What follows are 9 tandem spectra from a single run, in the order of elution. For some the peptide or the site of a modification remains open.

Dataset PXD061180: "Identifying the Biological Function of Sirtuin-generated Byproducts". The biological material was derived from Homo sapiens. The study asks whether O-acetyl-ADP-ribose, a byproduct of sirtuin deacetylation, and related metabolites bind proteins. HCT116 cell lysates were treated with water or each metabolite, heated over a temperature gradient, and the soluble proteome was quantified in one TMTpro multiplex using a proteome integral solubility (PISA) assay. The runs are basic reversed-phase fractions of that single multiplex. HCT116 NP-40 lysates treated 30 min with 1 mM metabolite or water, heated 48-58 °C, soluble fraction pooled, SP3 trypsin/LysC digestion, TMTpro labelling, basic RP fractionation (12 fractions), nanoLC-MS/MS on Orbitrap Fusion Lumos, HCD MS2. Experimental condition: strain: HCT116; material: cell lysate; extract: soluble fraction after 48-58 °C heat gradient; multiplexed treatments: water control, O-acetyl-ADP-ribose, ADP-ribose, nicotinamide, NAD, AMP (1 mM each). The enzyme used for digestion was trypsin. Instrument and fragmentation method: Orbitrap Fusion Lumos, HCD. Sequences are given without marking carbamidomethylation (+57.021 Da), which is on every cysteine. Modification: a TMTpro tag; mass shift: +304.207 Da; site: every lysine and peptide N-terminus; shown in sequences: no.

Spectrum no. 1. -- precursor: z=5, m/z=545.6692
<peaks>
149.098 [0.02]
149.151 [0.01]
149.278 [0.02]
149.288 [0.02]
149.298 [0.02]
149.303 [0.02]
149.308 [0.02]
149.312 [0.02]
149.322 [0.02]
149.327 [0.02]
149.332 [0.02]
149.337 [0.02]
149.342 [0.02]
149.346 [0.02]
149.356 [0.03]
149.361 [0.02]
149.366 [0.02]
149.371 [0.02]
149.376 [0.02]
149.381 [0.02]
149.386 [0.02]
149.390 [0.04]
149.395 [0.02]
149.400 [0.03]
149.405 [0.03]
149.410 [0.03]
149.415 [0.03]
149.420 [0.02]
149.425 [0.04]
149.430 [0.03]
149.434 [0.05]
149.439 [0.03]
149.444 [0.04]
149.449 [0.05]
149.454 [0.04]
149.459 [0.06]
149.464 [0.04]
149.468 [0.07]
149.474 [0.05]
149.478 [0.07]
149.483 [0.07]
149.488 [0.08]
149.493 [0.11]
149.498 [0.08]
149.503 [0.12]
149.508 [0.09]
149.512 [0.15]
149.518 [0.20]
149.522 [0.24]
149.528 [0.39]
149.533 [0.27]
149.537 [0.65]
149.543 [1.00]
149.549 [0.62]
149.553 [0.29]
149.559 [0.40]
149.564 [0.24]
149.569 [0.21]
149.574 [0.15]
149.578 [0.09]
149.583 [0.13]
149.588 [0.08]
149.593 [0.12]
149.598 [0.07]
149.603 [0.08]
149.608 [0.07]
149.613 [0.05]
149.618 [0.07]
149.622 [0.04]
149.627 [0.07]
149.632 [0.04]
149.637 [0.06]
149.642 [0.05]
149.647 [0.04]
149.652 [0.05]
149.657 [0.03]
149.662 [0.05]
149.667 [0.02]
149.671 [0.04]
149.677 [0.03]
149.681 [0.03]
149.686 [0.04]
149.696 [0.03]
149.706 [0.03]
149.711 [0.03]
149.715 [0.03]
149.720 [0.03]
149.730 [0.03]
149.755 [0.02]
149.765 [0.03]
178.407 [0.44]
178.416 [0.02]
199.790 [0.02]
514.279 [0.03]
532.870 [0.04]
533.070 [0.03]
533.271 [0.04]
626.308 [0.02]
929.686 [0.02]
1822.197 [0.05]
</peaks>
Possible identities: no peptide assigned

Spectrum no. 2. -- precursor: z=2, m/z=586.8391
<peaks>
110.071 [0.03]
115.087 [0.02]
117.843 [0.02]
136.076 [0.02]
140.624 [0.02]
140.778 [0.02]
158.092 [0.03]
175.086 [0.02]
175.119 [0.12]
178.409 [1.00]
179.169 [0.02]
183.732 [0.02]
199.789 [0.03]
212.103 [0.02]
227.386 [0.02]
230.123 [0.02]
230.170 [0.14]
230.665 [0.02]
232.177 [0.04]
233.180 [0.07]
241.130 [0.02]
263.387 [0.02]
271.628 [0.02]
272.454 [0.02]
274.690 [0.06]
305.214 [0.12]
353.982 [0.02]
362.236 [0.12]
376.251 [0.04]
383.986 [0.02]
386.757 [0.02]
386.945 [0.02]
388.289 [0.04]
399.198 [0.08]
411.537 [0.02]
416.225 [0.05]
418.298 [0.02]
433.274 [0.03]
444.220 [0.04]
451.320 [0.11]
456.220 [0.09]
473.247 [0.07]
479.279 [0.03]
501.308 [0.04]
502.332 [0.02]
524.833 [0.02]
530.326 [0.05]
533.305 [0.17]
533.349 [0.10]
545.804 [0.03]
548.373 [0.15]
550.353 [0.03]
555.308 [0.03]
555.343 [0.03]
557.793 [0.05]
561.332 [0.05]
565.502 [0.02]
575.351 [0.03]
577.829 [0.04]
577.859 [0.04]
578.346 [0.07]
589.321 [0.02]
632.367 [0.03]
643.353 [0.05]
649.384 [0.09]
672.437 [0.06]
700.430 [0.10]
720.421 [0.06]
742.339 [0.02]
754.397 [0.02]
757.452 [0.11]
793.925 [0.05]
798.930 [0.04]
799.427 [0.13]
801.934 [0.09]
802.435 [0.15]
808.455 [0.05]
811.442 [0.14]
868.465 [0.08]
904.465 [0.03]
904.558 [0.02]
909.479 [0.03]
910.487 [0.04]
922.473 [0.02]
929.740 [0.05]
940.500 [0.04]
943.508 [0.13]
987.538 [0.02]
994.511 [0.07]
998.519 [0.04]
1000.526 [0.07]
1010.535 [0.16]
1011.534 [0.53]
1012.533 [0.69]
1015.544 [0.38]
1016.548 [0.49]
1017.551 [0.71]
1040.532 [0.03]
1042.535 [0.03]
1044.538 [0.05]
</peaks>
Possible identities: {"GPAGLGPGSR": "60%"}
Identified fragments:
158.092	y1-NH3
175.119	y1
305.214	tag ion
362.236	b1
399.198	y4-NH3
416.225	y4
456.220	y5-NH3
473.247	y5
502.332	a3
530.326	b3
577.829	precursor-H2O 2+
643.353	y7
672.437	a5
700.430	b5
757.452	b6
811.442	y9

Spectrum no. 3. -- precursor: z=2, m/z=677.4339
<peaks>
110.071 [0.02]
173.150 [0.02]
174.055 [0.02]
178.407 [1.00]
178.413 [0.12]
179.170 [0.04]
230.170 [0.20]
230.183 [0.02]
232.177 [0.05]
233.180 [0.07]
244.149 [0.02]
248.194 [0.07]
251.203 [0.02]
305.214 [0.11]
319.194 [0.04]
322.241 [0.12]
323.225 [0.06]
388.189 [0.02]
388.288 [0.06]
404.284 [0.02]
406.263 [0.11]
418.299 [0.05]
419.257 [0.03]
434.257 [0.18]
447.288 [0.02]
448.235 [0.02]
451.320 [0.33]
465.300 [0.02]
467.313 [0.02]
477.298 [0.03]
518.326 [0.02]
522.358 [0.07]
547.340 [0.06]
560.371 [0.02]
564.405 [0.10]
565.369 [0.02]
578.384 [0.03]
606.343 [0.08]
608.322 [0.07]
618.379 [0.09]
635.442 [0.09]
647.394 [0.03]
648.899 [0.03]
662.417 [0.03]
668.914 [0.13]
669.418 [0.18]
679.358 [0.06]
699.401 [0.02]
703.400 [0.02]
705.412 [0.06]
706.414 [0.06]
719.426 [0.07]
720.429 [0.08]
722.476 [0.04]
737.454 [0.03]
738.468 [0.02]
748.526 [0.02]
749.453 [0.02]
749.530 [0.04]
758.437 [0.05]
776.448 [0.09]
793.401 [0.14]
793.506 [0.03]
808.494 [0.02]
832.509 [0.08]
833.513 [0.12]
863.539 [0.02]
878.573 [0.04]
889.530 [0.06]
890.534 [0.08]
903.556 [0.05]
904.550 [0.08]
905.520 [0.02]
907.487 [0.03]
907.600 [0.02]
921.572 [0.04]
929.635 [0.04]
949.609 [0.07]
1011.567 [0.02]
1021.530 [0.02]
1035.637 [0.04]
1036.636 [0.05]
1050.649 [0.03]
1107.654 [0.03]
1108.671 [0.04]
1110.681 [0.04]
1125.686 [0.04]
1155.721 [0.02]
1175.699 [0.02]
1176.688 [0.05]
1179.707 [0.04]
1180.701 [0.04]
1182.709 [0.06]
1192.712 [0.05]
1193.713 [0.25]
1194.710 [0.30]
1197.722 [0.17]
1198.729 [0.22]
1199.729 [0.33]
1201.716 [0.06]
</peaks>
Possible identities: {"TAELLAK": "65%"}
Identified fragments:
305.214	tag ion
406.263	b1
451.320	y1
477.298	b2
522.358	y2
606.343	b3
635.442	y3
719.426	b4
748.526	y4
832.509	b5
903.556	b6

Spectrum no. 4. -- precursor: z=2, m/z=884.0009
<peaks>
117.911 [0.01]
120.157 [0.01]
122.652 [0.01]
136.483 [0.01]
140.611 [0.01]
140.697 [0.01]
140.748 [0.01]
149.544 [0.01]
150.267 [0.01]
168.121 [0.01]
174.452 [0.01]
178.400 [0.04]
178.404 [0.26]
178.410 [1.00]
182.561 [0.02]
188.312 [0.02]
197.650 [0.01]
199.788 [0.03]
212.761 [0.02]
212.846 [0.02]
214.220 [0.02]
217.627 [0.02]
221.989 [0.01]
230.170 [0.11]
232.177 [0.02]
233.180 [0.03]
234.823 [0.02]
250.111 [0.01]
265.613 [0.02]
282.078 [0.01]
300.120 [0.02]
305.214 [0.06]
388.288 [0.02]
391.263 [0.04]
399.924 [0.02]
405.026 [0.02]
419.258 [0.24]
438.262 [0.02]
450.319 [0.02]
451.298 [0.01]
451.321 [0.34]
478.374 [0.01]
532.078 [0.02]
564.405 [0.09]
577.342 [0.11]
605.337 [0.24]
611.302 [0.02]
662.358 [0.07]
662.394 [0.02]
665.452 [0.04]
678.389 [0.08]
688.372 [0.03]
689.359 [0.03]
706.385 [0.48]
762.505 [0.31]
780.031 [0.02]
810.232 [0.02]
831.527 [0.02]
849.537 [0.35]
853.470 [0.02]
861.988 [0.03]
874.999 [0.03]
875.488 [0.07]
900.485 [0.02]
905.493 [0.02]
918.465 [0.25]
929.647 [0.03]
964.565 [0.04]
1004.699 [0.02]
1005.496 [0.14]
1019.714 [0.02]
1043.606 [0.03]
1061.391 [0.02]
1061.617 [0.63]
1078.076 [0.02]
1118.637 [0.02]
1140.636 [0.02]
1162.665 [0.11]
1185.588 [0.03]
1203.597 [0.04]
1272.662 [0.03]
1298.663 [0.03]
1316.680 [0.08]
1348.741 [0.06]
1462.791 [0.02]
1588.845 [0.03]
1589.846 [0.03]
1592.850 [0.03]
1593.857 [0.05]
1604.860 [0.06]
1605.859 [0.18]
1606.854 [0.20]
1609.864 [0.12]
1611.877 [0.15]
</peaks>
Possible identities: none found

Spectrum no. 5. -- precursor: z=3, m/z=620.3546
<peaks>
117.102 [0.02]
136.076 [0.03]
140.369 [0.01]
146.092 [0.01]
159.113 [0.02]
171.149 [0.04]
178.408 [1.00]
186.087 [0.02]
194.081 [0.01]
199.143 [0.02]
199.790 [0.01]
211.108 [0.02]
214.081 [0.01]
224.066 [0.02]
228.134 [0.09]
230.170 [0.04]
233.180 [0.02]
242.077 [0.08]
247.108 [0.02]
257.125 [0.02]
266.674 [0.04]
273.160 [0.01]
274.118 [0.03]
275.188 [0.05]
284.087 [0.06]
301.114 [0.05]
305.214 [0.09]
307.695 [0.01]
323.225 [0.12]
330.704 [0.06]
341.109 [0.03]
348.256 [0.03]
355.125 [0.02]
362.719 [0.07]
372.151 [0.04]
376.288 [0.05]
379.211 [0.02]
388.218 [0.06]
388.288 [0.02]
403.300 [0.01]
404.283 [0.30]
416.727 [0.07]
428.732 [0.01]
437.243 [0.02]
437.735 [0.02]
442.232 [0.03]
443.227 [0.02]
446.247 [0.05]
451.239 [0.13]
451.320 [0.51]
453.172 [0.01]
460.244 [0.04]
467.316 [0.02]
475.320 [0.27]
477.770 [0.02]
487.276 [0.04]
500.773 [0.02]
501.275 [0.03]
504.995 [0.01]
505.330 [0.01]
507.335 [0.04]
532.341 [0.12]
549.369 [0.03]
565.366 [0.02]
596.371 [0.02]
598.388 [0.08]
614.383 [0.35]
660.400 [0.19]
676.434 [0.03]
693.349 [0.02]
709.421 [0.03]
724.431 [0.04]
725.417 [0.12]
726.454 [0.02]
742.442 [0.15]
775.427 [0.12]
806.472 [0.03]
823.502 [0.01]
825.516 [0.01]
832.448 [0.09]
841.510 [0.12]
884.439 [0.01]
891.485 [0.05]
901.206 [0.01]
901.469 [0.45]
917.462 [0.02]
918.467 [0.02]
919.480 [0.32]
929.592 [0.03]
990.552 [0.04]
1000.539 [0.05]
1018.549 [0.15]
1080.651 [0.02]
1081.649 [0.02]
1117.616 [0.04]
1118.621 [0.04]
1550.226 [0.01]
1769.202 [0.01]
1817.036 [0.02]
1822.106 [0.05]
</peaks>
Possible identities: none found

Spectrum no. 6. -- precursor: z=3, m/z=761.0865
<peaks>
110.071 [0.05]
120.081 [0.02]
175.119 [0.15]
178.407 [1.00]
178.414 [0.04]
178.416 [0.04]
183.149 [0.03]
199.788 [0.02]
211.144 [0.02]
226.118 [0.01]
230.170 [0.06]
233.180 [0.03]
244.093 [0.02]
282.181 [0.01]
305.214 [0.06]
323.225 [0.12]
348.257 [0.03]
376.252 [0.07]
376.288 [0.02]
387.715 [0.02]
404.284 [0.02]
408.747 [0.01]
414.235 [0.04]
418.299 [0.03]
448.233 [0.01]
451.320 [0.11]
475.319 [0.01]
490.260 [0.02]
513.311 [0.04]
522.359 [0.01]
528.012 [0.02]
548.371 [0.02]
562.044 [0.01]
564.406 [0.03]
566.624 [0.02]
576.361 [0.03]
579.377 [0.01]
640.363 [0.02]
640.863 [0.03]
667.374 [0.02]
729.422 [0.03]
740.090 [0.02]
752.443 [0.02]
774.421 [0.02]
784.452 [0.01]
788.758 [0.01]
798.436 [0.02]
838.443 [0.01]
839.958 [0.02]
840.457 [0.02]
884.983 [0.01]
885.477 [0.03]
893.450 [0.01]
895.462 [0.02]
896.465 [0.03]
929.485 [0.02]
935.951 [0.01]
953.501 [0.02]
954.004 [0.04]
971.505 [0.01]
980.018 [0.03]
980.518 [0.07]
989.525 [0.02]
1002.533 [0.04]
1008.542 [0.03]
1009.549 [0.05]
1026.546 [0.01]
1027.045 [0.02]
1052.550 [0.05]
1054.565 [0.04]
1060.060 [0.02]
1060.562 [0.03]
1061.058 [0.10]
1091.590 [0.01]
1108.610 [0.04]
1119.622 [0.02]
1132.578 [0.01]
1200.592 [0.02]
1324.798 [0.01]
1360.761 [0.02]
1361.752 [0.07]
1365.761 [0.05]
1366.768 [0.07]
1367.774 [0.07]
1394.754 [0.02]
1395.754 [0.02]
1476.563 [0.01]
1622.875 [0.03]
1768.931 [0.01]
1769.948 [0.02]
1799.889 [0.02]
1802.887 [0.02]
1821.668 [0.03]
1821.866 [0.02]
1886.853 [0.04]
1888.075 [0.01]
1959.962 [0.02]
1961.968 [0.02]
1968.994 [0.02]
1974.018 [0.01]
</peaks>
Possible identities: no peptide assigned

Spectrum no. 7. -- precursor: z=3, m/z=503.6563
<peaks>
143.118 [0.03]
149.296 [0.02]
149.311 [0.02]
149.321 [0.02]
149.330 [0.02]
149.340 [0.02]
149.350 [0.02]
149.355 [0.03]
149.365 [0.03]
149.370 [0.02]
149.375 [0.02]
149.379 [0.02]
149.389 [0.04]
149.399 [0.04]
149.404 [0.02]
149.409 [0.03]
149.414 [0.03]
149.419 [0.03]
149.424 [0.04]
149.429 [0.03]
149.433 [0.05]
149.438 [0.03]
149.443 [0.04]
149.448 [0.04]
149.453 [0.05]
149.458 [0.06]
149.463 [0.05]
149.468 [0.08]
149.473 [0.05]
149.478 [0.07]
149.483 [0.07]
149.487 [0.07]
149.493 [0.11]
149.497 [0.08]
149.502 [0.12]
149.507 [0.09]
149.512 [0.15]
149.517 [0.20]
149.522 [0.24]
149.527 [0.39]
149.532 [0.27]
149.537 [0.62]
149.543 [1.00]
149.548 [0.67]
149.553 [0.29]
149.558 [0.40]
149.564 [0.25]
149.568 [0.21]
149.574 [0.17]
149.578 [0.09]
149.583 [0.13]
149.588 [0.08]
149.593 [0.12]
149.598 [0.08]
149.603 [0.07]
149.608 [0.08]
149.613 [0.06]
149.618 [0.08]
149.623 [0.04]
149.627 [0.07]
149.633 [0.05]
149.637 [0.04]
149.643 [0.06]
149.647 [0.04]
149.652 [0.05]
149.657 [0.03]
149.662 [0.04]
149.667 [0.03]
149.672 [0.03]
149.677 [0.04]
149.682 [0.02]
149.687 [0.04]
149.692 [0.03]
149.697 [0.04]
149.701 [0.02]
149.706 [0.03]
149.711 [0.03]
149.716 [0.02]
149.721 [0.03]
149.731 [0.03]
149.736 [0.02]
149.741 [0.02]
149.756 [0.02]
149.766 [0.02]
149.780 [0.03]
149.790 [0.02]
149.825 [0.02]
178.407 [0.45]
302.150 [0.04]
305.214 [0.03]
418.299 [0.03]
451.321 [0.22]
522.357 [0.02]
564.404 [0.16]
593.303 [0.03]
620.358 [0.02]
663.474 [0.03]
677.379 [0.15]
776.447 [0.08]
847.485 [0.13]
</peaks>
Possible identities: no reliable match

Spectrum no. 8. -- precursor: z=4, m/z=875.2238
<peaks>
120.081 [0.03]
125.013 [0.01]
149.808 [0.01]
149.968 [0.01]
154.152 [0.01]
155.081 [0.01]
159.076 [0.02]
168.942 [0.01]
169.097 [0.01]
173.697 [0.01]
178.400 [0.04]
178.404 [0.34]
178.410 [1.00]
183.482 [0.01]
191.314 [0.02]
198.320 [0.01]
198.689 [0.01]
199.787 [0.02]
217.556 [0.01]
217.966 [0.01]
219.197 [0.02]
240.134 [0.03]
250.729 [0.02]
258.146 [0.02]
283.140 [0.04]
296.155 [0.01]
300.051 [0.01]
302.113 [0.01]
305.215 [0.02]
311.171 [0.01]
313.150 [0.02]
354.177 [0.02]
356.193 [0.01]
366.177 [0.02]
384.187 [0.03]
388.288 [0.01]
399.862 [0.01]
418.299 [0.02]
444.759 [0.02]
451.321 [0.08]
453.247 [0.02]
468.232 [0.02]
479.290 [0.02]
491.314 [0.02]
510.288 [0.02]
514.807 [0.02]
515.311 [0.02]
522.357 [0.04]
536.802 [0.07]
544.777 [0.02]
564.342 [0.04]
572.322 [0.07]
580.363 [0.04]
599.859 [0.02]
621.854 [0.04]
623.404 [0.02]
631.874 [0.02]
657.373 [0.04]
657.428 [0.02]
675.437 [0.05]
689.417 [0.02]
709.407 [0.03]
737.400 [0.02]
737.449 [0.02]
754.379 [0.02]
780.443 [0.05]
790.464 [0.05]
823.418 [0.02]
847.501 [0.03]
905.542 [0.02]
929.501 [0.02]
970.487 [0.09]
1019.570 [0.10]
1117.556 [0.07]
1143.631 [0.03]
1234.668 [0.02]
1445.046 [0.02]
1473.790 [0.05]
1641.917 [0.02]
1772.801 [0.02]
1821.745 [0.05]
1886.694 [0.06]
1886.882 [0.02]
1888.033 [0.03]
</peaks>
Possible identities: no confident match

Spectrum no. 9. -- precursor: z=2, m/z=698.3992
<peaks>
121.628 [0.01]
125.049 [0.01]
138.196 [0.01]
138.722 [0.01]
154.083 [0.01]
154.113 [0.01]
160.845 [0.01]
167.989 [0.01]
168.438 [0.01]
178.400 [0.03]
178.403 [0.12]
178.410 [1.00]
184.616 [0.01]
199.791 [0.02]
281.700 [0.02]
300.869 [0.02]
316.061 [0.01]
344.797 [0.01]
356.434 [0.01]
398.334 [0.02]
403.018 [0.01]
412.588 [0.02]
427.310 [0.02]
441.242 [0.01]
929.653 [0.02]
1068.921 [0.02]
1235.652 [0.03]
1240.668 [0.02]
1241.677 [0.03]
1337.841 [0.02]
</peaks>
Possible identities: none found